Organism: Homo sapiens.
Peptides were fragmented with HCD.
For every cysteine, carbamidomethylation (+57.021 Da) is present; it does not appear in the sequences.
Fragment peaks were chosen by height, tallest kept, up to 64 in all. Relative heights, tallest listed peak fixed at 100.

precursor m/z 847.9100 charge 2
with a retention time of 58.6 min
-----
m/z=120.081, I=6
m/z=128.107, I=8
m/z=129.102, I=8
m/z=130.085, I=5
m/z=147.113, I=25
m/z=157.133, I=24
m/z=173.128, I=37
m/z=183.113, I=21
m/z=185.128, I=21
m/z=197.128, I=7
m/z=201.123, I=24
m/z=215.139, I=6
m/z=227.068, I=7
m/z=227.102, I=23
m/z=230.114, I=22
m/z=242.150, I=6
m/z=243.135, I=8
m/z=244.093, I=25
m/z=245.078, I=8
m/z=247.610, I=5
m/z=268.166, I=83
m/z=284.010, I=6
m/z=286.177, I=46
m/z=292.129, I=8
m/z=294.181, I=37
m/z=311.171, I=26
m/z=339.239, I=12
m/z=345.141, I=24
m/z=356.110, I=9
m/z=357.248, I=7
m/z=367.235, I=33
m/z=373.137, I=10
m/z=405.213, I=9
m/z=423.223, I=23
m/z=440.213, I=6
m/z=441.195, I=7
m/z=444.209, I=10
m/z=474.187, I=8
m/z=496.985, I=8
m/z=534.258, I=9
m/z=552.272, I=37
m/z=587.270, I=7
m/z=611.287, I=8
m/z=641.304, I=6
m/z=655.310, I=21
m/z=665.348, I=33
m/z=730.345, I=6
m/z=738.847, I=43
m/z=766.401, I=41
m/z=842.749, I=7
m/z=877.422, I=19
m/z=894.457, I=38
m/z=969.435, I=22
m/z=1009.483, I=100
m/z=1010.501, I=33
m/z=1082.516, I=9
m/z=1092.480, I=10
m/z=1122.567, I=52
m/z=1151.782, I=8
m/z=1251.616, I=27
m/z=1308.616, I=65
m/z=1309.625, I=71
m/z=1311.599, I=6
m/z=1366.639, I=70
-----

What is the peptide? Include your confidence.
VTQDELDQTLEEFK (0.99)

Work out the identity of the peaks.
120.081	F immonium
129.102	y1-18
130.085	y1-17
147.113	y1
173.128	a2
183.113	b2-18
197.128	int. TL-18
201.123	b2
215.139	int. TL
227.068	int. DE-18
230.114	int. TQ
243.135	int. EL
244.093	int. QD
245.078	int. DE
294.181	y2
311.171	b3-18
345.141	int. TQD
373.137	int. QDE
405.213	y3-18
423.223	y3
444.209	b4
474.187	int. TQDE
534.258	y4-18
552.272	y4
665.348	y5
738.847	y12-18(2+)
766.401	y6
877.422	y7-17
894.457	y7
1009.483	y8
1122.567	y9
1251.616	y10
1366.639	y11

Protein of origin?
DNA-directed RNA polymerases I, II, and III subunit RPABC1 (POLR2E, P19388), residues 28 to 41.

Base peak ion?
Ion: y8. m/z: 1009.483. Corresponds to the last 8 residues (DQTLEEFK), charge 1+.

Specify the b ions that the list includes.
b2 and b4.

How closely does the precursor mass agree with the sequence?
Taking 847.9096 as the calculated m/z, the error equals +0.5 ppm.